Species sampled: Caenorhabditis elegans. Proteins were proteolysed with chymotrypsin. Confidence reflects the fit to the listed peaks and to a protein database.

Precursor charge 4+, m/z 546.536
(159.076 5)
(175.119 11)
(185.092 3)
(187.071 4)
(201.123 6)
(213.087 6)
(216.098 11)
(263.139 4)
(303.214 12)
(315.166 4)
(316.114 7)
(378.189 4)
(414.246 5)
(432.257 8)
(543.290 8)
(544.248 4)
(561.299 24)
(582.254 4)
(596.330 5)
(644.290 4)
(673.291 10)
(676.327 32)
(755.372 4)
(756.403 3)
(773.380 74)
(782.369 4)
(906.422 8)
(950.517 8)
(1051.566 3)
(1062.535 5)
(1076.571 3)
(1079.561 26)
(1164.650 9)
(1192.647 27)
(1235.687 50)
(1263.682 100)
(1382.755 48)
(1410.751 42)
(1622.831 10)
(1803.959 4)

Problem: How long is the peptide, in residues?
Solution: 19 residues.

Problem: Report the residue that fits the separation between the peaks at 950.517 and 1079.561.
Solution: That is a gap of 129.044, so it matches glutamate (E) (residue mass 129.043).

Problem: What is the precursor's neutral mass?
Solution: Evaluating 4 × (m/z − 1.00728) gives 2182.115 Da.

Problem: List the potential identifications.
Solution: SAVRPAPRDELAFPDEEKR (confident)

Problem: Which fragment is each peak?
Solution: 175.119 -> y1, 303.214 -> y2, 432.257 -> y3, 561.299 -> y4, 676.327 -> y5, 773.380 -> y6, 159.076 -> b2, 414.246 -> b4, 950.517 -> b9, 1079.561 -> b10, 1192.647 -> b11, 1263.682 -> b12, 1410.751 -> b13, 1622.831 -> b15, 543.290 -> y4-H2O, 755.372 -> y6-H2O, 378.189 -> y6-H2O++, 1062.535 -> b10-NH3, 1051.566 -> a10, 1164.650 -> a11, 1235.687 -> a12, 1382.755 -> a13, 185.092 -> PD-CO internal, 213.087 -> PD internal